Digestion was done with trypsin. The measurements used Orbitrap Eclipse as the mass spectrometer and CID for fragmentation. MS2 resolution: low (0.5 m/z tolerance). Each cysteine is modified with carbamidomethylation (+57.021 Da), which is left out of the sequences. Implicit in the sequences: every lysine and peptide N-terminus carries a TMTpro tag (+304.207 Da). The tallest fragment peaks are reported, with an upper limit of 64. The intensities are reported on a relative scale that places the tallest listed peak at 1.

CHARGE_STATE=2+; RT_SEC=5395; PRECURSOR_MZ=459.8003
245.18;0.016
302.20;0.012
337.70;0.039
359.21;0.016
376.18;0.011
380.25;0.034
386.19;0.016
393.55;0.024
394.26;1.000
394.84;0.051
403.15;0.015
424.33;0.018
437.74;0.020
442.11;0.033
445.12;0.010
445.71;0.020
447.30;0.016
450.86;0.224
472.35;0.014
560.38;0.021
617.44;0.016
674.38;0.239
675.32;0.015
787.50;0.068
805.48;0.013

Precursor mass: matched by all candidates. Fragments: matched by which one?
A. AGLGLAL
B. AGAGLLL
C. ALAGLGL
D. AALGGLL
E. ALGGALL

The peptide is AALGGLL (D). Match counts for b and y ions: 2 for A, 4 for B, 6 for C, 10 for D and 4 for E.

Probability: 95%
Marked peaks: 674.38 is b5, 450.86 is precursor-H2O²⁺, 787.50 is b6, 560.38 is b3, 617.44 is b4, 245.18 is y2, 675.32 is b5 iso1, 302.20 is y3